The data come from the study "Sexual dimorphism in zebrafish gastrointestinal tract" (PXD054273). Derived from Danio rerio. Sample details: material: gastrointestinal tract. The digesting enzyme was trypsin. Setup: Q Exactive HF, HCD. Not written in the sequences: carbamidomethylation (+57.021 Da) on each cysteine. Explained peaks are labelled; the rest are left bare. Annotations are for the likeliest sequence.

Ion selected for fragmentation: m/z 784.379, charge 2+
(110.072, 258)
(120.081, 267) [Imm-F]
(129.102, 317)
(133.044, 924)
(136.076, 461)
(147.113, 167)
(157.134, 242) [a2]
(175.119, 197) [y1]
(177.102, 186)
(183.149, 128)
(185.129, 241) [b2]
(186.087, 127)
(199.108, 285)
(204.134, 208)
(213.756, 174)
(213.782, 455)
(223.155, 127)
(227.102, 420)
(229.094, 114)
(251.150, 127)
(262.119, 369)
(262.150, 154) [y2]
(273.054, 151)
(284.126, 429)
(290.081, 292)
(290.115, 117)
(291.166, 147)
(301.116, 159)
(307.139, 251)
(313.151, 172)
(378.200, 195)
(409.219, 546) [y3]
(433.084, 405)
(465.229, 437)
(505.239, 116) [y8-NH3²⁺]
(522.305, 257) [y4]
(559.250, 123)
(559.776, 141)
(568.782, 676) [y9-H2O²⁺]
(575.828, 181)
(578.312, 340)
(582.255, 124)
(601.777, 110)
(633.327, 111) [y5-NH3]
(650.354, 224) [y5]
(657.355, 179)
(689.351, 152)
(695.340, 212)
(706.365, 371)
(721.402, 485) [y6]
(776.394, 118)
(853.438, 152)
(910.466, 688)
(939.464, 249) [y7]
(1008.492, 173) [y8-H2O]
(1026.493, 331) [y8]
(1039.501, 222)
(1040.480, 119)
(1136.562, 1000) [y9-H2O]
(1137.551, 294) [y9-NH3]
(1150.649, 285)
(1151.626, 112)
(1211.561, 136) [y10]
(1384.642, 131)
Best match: LAGDGQSW[+31.9898]AQIFSR
How sure: 0.90
Monoisotopic mass: 1566.7427 Da
Intensity explained: 33%
Bond coverage: 10 of 13
Protein: Phospholipase B-like 2 isoform X1 (plbd2, A0AC58GCU0)
Residues: 289-302
Protein's organism: Danio rerio
Observed mass: 1566.743 Da
Order not shown by the fragments: L1-A2, G3-D4, G5-Q6